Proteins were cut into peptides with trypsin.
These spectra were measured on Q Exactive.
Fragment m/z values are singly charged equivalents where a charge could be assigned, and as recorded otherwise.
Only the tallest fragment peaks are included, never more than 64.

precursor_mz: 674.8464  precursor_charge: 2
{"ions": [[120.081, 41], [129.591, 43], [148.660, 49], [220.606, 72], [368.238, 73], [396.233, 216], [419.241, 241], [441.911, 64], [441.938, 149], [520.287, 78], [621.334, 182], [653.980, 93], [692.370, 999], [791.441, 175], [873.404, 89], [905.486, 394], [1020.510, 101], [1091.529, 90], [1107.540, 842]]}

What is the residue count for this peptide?
Number of residues: 13.

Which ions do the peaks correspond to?
y3 +PFR (419.241); y4 +T (520.287); y5 +T (621.334); y6 +A (692.370); y7 +V (791.441); y8 +N (905.486); y9 +D (1020.510); y10 +S (1107.540); F immonium (120.081)

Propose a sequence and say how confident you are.
GAISDNVATTPFR
Confidence in the match: 0.99

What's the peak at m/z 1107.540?
The ion y10 accounts for m/z 1107.540: the last 10 residues (SDNVATTPFR), charge 1+.

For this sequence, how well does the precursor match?
The expected m/z is 674.8464, making the error 0.0 ppm.